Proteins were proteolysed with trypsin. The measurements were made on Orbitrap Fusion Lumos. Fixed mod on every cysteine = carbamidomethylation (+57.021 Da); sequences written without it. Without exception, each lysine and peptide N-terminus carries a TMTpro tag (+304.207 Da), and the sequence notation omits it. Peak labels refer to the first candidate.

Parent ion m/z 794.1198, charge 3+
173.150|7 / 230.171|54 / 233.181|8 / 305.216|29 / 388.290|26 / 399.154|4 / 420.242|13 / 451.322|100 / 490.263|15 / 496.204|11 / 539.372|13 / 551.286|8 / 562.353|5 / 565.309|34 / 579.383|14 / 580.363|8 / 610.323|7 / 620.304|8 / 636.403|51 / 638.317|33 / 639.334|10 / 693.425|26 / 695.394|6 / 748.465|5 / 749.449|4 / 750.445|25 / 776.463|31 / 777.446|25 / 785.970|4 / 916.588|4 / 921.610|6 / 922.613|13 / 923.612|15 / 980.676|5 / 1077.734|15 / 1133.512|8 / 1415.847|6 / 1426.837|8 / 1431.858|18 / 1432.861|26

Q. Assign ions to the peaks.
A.
cleaved tag	305.216
int. PEGD	399.154
b1	420.242
y1	451.322
int. PPEGD	496.204
y4²⁺	539.372
b2	551.286
a3	610.323
b3-H2O	620.304
b3	638.317
y3	980.676
y4	1077.734
b8	1133.512

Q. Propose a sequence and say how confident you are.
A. DMSPPEGDVAPPKK
ID confidence: 0.99

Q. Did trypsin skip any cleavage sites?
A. Yes: after K13 (1 in all).